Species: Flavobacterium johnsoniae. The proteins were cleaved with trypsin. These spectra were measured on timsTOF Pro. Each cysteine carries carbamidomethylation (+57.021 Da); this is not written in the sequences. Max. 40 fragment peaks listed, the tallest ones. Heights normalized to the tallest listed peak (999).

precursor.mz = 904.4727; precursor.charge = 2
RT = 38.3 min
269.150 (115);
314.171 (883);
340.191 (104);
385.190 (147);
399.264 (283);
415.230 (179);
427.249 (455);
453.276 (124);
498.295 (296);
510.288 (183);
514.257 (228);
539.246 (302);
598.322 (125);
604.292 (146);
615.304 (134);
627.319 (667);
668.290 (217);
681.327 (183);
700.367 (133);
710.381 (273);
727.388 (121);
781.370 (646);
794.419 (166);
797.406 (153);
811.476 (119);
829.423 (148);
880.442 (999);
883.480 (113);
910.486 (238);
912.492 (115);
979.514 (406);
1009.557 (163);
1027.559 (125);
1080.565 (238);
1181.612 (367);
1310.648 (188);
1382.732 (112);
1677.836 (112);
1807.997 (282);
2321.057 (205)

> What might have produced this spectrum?
1) IAELAETTVVIETM(ox)SGK 99%

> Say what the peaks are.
[(539.246, "y5+"), (668.290, "y6+"), (781.370, "y7+"), (880.442, "y8+"), (979.514, "y9+"), (1080.565, "y10+"), (1181.612, "y11+"), (1310.648, "y12+"), (314.171, "b3+"), (427.249, "b4+"), (498.295, "b5+"), (829.423, "b8+"), (1027.559, "b10+"), (604.292, "y6-CH4SO+"), (1677.836, "y16-NH3+"), (710.381, "b7-H2O+"), (910.486, "b9-H2O+"), (1009.557, "b10-H2O+")]

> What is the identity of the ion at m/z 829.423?
m/z 829.423 is due to b8+, that is, the first 8 residues (IAELAETT), charge 1+.

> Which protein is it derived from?
Sec translocon accessory complex subunit YajC (SAMN05444388_10658, A0A1M7C745), residues 55 to 71.

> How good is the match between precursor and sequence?
Calculation gives m/z 904.4715, hence an error of +1.3 ppm.